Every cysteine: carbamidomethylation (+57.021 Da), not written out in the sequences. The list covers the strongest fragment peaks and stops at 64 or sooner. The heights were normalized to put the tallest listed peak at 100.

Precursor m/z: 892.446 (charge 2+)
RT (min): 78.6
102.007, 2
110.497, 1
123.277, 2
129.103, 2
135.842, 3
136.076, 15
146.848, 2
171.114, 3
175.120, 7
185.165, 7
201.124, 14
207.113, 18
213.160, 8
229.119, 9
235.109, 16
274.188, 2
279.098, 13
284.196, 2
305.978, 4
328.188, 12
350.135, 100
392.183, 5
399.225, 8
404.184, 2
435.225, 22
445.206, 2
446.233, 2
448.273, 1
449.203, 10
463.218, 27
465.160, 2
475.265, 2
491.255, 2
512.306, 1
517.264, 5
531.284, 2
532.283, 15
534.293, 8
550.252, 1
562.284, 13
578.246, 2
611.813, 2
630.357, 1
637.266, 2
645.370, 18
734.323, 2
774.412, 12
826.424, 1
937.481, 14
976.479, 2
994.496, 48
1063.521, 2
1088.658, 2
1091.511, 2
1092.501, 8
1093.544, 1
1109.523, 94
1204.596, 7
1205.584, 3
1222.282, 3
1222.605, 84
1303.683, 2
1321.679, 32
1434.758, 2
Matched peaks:
* 175.120 = y1+
* 274.188 = y2+
* 475.265 = y5+
* 532.283 = y6+
* 645.370 = y7+
* 774.412 = y8+
* 937.481 = y9+
* 994.496 = y10+
* 1109.523 = y11+
* 1222.605 = y12+
* 611.813 = y12++
* 1321.679 = y13+
* 1434.758 = y14+
* 235.109 = b2+
* 350.135 = b3+
* 463.218 = b4+
* 562.284 = b5+
* 976.479 = y10-H2O+
* 1091.511 = y11-H2O+
* 1092.501 = y11-NH3+
* 1204.596 = y12-H2O+
* 1205.584 = y12-NH3+
* 1303.683 = y13-H2O+
* 445.206 = b4-H2O+
* 207.113 = a2+
* 435.225 = a4+
* 534.293 = a5+
* 171.114 = internal IG
* 185.165 = internal IV-CO
* 201.124 = internal DI-CO
* 213.160 = internal IV
* 229.119 = internal DI
* 279.098 = internal YD
* 328.188 = internal DIV
* 392.183 = internal YDI
* 449.203 = internal LN(deam)GY
* 465.160 = internal N(deam)GYE
* 491.255 = internal YDIV
* 136.076 = immonium Y
Peptide call: AYDIVLN(deam)GYEIGGGSVR, confident, 99%
Modified residues: deamidation on N7
Theoretical neutral mass: 1782.8788 Da
Intensity explained: 92%
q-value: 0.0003
From protein: Aspartate--tRNA ligase (aspS, Q183H4)

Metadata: The sample material stems from Clostridioides difficile 630. Recorded for this sample: strain: 630; material: spores; extract: total spore proteins, urea 8 M. The digesting enzyme was trypsin. MS/MS on Q Exactive HF, fragmentation by HCD.